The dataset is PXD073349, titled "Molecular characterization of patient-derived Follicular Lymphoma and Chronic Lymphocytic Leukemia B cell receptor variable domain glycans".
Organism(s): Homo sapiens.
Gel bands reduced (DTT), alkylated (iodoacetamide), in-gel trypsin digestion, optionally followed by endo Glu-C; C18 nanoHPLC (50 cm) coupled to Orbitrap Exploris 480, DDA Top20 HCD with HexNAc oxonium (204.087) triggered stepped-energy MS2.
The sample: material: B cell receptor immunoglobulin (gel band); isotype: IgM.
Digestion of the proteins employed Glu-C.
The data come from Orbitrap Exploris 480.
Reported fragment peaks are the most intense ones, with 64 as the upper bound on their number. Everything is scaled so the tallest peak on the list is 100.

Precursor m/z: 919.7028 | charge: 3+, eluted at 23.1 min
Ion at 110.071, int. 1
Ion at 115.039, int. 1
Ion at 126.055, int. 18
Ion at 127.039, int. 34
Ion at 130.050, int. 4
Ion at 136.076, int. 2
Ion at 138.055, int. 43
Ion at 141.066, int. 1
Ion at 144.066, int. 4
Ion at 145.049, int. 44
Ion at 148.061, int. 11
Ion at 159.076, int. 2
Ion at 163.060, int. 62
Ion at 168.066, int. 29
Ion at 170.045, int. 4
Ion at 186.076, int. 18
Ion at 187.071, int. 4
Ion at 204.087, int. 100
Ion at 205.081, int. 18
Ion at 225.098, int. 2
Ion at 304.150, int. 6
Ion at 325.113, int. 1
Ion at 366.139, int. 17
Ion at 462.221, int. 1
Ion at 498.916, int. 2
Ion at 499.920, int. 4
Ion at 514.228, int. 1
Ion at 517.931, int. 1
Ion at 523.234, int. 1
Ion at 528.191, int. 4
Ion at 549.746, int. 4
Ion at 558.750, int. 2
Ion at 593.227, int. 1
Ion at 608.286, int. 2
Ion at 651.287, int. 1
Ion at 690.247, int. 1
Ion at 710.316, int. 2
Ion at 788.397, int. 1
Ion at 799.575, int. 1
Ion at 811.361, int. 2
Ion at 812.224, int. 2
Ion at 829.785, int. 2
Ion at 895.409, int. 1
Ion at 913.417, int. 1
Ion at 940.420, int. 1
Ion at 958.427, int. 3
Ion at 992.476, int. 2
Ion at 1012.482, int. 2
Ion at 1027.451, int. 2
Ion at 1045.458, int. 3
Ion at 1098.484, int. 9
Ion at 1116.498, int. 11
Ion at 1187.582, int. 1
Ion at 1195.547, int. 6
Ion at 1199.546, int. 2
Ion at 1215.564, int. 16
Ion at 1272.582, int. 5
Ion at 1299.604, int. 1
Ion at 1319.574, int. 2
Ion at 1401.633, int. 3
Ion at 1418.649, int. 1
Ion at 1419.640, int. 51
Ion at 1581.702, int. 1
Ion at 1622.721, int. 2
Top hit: SHPN(HexNAc2Hex7)ATFSAVGE
Probability: 90%
Lower-ranked matches: nothing close
Theoretical neutral mass: 2756.0805 Da; Precursor error: +2.2 ppm; Bonds covered: 7 of 11; Order not shown by the fragments: S1-H2, N4-T6, S8-A9
Peak assignments:
mz,ion
110.071,Imm-H
130.050,y1-18
138.055,HexNAc fragment
141.066,int SA-18
144.066,HexNAc fragment
148.061,y1
159.076,int SA
168.066,HexNAc-2H2O
186.076,HexNAc-H2O
187.071,y2-18
204.087,HexNAc
205.081,y2
225.098,b2
304.150,y3
366.139,HexHexNAc
462.221,y5
528.191,Hex2HexNAc
608.286,b6
710.316,Y1^2
895.409,y9
913.417,b9
992.476,y10
1012.482,b10
1419.640,Y1
1622.721,Y2